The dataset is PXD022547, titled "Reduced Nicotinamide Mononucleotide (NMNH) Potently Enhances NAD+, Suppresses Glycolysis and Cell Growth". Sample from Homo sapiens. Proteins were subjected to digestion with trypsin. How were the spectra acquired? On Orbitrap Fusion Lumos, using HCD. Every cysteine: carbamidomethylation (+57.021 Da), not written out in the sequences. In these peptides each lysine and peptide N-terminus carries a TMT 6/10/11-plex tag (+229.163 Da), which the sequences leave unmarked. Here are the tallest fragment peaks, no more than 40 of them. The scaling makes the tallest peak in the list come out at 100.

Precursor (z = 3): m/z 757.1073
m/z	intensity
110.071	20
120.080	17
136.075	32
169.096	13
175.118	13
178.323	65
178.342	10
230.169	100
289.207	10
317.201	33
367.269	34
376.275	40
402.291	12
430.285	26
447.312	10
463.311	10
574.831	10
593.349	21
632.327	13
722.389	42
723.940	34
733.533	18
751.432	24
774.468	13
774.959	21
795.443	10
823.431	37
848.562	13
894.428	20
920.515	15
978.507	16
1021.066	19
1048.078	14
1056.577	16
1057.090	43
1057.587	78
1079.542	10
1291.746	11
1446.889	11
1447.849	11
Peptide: SIYETPSMGLLDKK, 0.99
Monoisotopic mass: 2268.3008 Da
Precursor mass error: -0.3 ppm
Matched intensity: 53%
Bonds covered: 8 of 13
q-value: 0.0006
Taxon: Homo sapiens
Precursor neutral mass: 2268.300 Da
Termini: one end was not made by the enzyme
Order taken from the database: P6-L11
Assignments: {"136.08": "imm Y", "230.17": "tag ion", "289.21": "a1", "317.20": "b1", "367.27": "y2^2", "376.28": "y1", "402.29": "a2", "430.29": "b2", "593.35": "b3", "722.39": "b4", "723.94": "y9^2", "733.53": "y2", "751.43": "p-NH3^3", "774.47": "y10^2", "795.44": "a5", "823.43": "b5", "848.56": "y3", "920.52": "y12^2"}